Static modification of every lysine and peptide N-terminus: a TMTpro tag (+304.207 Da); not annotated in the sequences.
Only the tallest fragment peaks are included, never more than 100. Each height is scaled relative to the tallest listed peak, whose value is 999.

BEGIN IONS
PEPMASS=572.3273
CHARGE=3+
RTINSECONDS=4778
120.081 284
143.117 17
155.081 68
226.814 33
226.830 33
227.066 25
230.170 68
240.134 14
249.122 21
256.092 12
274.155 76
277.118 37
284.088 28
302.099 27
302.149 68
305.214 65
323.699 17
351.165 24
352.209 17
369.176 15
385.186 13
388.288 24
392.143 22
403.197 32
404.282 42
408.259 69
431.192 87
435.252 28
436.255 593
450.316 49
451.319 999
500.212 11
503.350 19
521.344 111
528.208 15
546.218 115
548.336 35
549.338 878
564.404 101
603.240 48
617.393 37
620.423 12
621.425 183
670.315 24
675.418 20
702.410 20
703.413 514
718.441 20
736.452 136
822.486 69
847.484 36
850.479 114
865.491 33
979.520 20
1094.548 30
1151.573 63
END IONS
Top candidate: MIPGFEDGIK
Est. probability: 99%
Not ruled out: none close
Calculated monoisotopic mass: 1713.9621 Da
Explained intensity: 87%
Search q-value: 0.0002
Neutral mass: 1713.960 Da
Residues the ladder does not order: P3-G4
Fragment ions: y1 at 451.32 | b2 at 549.34 | b1 at 436.26 | b4 at 703.41 | immonium F at 120.08 | y3 at 621.43 | y4 at 736.45 | internal PGFED at 546.22 | b5 at 850.48 | a2 at 521.34 | y2 at 564.40 | internal PGFE at 431.19 | a5 at 822.49 | a1 at 408.26 | internal PGF at 302.15 | internal PG at 155.08 | whole tag at 305.21 | b8 at 1151.57 | internal PGFEDG at 603.24 | internal FE at 277.12 | y5-H2O at 847.48 | y5 at 865.49 | b7 at 1094.55 | internal EDG-H2O at 284.09 | internal EDG at 302.10 | internal FED at 392.14 | internal FE-CO at 249.12 | y4-H2O at 718.44 | b6 at 979.52 | a4 at 675.42

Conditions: Digest: trypsin. Run on Orbitrap Fusion Lumos.